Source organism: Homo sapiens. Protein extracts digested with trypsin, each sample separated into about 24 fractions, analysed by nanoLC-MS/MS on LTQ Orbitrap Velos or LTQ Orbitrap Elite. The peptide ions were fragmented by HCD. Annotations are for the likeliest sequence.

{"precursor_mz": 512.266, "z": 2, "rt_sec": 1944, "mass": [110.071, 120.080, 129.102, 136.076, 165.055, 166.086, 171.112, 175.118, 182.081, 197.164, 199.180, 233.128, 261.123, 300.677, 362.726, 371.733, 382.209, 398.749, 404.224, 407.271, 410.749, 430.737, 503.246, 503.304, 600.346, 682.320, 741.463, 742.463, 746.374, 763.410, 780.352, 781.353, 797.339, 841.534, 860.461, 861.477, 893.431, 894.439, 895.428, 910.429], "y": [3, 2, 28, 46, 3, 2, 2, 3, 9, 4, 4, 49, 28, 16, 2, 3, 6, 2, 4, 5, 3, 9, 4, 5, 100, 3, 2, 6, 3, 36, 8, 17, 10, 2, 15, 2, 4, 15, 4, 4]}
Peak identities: {"136.076": "immonium Y", "175.118": "y1", "233.128": "a2", "261.123": "b2", "300.677": "y5++", "382.209": "y6++", "404.224": "y3", "430.737": "y7++", "600.346": "y5", "763.410": "y6", "860.461": "y7"}
First choice: YPYPVQTR (firm)
Modified residues: none
Elemental formula: C48H70N12O13
Theoretical neutral mass: 1022.5185 Da
Explained intensity: 66%
Taxon: Homo sapiens
Neutral mass: 1022.517 Da